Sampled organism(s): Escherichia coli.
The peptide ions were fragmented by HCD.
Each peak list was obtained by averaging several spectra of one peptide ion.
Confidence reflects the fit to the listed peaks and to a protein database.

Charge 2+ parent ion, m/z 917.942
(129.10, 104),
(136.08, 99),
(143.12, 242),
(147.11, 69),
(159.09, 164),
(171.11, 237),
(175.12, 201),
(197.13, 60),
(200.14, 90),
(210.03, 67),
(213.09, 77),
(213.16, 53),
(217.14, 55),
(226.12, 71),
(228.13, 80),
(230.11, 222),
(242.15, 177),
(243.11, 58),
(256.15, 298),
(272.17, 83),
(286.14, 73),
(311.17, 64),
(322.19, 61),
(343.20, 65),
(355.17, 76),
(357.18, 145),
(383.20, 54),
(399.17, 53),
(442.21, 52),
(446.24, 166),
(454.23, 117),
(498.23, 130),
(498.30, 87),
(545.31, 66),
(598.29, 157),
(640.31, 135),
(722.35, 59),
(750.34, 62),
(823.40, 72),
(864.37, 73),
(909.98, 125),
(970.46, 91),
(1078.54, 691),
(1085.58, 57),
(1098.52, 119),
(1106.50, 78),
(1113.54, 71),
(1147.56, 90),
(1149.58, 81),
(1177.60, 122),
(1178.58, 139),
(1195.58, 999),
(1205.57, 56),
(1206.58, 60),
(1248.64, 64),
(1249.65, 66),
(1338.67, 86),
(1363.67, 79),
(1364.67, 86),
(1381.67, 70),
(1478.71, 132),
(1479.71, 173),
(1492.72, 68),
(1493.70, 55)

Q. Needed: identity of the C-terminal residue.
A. The residue is lysine (K).

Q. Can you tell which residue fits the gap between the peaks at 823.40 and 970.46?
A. The peaks are 147.06 apart, matching phenylalanine (F) with residue mass 147.07.

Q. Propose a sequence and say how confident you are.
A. AVADPWPGAFS[+27.9949]YVGNQK - secure

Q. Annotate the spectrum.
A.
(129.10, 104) y1-H2O,
(136.08, 99) immonium Y,
(143.12, 242) a2,
(147.11, 69) y1,
(159.09, 164) immonium W,
(171.11, 237) b2,
(175.12, 201) ?,
(197.13, 60) ?,
(200.14, 90) ?,
(210.03, 67) ?,
(213.09, 77) internal-DP,
(213.16, 53) ?,
(217.14, 55) ?,
(226.12, 71) internal-PGA,
(228.13, 80) ?,
(230.11, 222) ?,
(242.15, 177) b3,
(243.11, 58) internal-NQ,
(256.15, 298) ?,
(272.17, 83) ?,
(286.14, 73) internal-VAD,
(311.17, 64) ?,
(322.19, 61) ?,
(343.20, 65) ?,
(355.17, 76) ?,
(357.18, 145) b4,
(383.20, 54) internal-VADP,
(399.17, 53) internal-DPW,
(442.21, 52) ?,
(446.24, 166) y4,
(454.23, 117) b5,
(498.23, 130) ?,
(498.30, 87) ?,
(545.31, 66) y5,
(598.29, 157) y11++,
(640.31, 135) b6,
(722.35, 59) ?,
(750.34, 62) ?,
(823.40, 72) y7,
(864.37, 73) ?,
(909.98, 125) ?,
(970.46, 91) y8,
(1078.54, 691) ?,
(1085.58, 57) ?,
(1098.52, 119) y10,
(1106.50, 78) ?,
(1113.54, 71) ?,
(1147.56, 90) ?,
(1149.58, 81) ?,
(1177.60, 122) ?,
(1178.58, 139) ?,
(1195.58, 999) y11,
(1205.57, 56) ?,
(1206.58, 60) ?,
(1248.64, 64) ?,
(1249.65, 66) ?,
(1338.67, 86) ?,
(1363.67, 79) ?,
(1364.67, 86) ?,
(1381.67, 70) ?,
(1478.71, 132) y13,
(1479.71, 173) y13 iso1,
(1492.72, 68) ?,
(1493.70, 55) ?